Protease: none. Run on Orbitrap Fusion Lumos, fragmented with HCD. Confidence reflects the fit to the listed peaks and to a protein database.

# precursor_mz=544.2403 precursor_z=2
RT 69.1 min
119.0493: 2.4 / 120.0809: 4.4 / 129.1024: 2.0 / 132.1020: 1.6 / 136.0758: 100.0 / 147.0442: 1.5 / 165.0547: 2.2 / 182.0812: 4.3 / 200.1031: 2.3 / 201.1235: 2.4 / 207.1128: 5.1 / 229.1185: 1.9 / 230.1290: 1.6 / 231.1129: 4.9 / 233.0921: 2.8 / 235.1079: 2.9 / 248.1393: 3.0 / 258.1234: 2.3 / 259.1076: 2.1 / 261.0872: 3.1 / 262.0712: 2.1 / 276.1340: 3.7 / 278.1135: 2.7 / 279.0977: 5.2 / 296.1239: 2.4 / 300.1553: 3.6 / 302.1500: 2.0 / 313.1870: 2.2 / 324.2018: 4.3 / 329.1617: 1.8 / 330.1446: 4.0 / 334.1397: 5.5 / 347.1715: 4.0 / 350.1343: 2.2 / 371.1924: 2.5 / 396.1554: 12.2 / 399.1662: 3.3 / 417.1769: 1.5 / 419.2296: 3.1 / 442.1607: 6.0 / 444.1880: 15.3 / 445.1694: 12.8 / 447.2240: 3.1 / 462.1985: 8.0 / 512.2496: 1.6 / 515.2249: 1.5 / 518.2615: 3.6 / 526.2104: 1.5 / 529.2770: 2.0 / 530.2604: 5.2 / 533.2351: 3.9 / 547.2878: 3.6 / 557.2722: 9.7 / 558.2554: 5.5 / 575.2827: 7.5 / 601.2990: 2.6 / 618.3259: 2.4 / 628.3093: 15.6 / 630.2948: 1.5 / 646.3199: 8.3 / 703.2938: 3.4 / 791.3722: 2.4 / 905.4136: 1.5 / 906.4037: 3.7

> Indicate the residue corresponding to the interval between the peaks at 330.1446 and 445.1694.
The residue mass of aspartate (D) is 115.0269, which matches the gap of 115.0248.

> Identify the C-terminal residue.
Tyrosine, i.e. Y.

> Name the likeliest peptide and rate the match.
- [-17.0265]-QFADIAYNY: confident, 99%

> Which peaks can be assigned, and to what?
mz,ion
120.0809,immonium F
136.0758,immonium Y
182.0812,y1
201.1235,int(DI-CO)
207.1128,int(AY-CO)
229.1185,int(DI)
231.1129,a2
235.1079,int(AY)
259.1076,b2
278.1135,y2-H2O
279.0977,y2-NH3
296.1239,y2
300.1553,int(ADI)
302.1500,a3
330.1446,b3
334.1397,int(FAD)
371.1924,int(ADIA)
417.1769,a4
442.1607,y3-NH3
445.1694,b4
447.2240,int(FADI)
530.2604,a5
558.2554,b5
906.4037,b8

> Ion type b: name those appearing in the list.
b2, b3, b4, b5 and b8.

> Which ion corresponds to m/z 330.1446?
The peak at m/z 330.1446 comes from b3, that is, the first 3 residues (QFA), charge 1+.